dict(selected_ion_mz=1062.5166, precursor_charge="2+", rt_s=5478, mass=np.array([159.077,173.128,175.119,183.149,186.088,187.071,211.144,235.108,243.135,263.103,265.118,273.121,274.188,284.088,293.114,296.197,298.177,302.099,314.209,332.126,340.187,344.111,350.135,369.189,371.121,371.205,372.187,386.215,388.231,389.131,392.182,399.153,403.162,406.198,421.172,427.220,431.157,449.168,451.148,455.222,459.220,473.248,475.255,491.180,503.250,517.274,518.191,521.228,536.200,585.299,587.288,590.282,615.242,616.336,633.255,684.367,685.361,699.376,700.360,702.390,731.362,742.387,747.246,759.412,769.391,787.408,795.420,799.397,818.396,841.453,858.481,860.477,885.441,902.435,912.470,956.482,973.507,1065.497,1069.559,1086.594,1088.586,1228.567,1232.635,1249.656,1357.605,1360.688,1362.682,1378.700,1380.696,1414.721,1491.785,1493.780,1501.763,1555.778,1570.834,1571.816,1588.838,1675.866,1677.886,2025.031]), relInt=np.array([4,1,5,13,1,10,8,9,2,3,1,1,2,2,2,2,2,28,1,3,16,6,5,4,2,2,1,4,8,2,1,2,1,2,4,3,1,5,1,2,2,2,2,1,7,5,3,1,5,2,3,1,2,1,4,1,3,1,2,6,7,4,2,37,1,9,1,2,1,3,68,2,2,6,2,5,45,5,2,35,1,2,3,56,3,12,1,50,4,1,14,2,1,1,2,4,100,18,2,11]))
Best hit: DADFSPIEYLDVGK(cam)ENVR
Certainty: 0.90
Modified residues: carbamidomethylation on K14; Chemical formula: C93H142N24O33; Explained intensity: 85%; Bond coverage: 16 of 17; Precursor neutral mass: 2123.019 Da
Assigned peaks: y13 (1588.838) | y7 (858.481) | y10 (1249.656) | y11 (1378.700) | y8 (973.507) | y6 (759.412) | y9 (1086.594) | b3 (302.099) | y14 (1675.866) | int(PIE) (340.187) | y12 (1491.785) | int(PI-CO) (183.149) | y11-H2O (1360.688) | b2 (187.071) | int(FS) (235.108) | int(PI) (211.144) | y3 (388.231) | int(PIEY) (503.250) | int(PIEYLD) (731.362) | y5 (702.390) | b5 (536.200) | y1 (175.119) | y8-NH3 (956.482) | y4 (517.274) | int(DFS) (350.135) | b4 (449.168) | a4 (421.172) | y6-NH3 (742.387) | a2 (159.077) | y13-NH3 (1571.816) | b6 (633.255) | int(SPIE) (427.220) | y7-NH3 (841.453) | b5-H2O (518.191) | int(DFS-H2O) (332.126) | y5-NH3 (685.361) | y10-NH3 (1232.635) | int(DF) (263.103) | int(IE) (243.135) | y13-H2O (1570.834) | y9-NH3 (1069.559) | int(EY) (293.114) | b6-H2O (615.242) | int(SPI) (298.177) | b3-H2O (284.088) | y3-NH3 (371.205) | y2 (274.188) | int(IEY) (406.198) | b4-H2O (431.157) | int(EYLD) (521.228) | int(EY-CO) (265.118) | int(YLD) (392.182) | int(PIEYL) (616.336) | int(GK(cam)E) (372.187)

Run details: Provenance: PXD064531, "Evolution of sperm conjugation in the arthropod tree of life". Sample details: organism: Cuerna striata; material: spermatostyles (pooled from several males); extract: SDS-PAGE gel slice, in-gel tryptic digest; fraction: gel slice 3. Proteolysis: trypsin. Note that the instrument was Orbitrap Fusion Lumos.